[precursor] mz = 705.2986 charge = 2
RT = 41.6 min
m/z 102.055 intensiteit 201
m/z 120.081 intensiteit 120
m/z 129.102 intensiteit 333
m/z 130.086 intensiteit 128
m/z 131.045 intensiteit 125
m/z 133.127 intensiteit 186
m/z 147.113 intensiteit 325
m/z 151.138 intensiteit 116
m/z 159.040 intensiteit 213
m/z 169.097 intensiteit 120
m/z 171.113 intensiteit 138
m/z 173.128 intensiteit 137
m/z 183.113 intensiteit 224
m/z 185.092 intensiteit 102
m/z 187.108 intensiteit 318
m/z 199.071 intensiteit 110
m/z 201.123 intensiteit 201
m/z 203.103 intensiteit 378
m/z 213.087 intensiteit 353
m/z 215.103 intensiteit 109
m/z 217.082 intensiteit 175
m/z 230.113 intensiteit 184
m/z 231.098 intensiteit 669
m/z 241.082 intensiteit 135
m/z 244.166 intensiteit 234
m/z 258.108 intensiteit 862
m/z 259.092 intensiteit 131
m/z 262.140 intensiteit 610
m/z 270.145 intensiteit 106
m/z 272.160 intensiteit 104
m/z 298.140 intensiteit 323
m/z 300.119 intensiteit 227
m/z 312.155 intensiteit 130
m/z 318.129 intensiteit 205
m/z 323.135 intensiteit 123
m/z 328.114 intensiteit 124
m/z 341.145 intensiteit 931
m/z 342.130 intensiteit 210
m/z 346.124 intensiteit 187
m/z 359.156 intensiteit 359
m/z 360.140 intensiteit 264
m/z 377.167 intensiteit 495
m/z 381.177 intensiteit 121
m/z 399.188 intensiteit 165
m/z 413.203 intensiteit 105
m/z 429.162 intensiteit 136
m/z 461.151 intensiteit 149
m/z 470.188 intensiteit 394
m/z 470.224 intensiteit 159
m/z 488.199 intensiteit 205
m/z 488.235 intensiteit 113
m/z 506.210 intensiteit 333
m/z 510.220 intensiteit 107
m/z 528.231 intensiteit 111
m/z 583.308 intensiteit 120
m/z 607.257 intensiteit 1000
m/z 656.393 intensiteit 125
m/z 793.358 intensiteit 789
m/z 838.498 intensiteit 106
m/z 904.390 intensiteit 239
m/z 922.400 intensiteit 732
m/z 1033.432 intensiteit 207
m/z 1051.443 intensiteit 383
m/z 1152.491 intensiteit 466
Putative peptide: [+43.0058]-DVTEESVTEDDK
Est. probability: 99%
Next best: none
Molecular formula: C55H88N14O29
Monoisotopic mass: 1408.5842 Da
Explained intensity: 78%
Bonds covered: 10 of 11
From protein: Overexpressed in colon carcinoma 1 protein (OCC1, Q8TAD7)
Protein positions: 23-34
Taxon: Homo sapiens
Neutral mass: 1408.583 Da
Peak assignments:
- 102.055: E immonium
- 129.102: y_1-H2O
- 130.086: y_1-NH3
- 131.045: a_1
- 147.113: y_1
- 159.040: b_1
- 169.097: int(SV-H2O)
- 173.128: int(VT-CO)
- 183.113: int(VT-H2O)
- 187.108: int(SV)
- 199.071: int(ES-H2O)
- 201.123: int(VT)
- 203.103: int(TE-CO)
- 213.087: int(TE-H2O)
- 217.082: int(ES)
- 230.113: a_2
- 231.098: int(TE)
- 241.082: int(EE-H2O)
- 258.108: b_2
- 259.092: int(EE)
- 262.140: y_2
- 328.114: int(EES-H2O)
- 341.145: b_3-H2O
- 346.124: int(EES)
- 359.156: b_3
- 360.140: y_3-NH3
- 377.167: y_3
- 461.151: int(TEDD)
- 470.188: b_4-H2O
- 488.199: b_4
- 506.210: y_4
- 607.257: y_5
- 793.358: y_7
- 904.390: b_8
- 922.400: y_8
- 1033.432: b_9
- 1051.443: y_9
- 1152.491: y_10

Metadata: Derived from Homo sapiens. The sample: material: T lymphocyte nuclei; extract: TiO2 phosphopeptide enrichment; silac mix: resting vs IL-2 stimulated 5 min. Proteins were subjected to digestion with trypsin. Fragmentation was done with HCD.